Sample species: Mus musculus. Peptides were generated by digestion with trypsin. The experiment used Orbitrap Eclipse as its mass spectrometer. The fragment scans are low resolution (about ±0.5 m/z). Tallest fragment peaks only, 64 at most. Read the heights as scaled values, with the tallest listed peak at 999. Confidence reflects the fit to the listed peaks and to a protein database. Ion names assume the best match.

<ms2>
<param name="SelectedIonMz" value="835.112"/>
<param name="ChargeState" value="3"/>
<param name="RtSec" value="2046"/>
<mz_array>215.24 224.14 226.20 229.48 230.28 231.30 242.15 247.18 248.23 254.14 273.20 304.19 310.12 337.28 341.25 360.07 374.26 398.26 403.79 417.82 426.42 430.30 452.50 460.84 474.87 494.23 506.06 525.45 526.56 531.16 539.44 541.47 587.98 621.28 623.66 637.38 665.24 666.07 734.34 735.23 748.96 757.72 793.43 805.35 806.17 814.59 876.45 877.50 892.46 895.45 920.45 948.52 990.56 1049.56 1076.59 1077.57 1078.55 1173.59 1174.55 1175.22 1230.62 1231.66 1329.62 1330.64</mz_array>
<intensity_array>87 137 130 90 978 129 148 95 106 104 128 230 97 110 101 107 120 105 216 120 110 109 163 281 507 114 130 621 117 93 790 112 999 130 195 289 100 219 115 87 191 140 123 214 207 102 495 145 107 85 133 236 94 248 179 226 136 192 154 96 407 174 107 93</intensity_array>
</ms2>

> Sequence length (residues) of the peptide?
19 residues in total.

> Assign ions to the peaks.
304.19 is y2+ | 374.26 is b2++ | 417.82 is b3++ | 474.87 is b4++ | 621.28 is y5+ | 637.38 is b7++ | 666.07 is b8++ | 734.34 is y6+ | 748.96 is b10-H2O++ | 805.35 is y7+ | 814.59 is b11++ | 876.45 is y8+ | 877.50 is y8+ isotope | 948.52 is b4+ | 1049.56 is a5+ | 1076.59 is y10+ | 1077.57 is b5+ | 1078.55 is b5+ isotope | 1173.59 is y11+ | 1230.62 is y12+ | 1231.66 is y12+ isotope | 1329.62 is y13+

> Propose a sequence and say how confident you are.
1) (+229.16)-K(+229.16)C(+57.02)SNEPVGPSIAALTSEER 0.99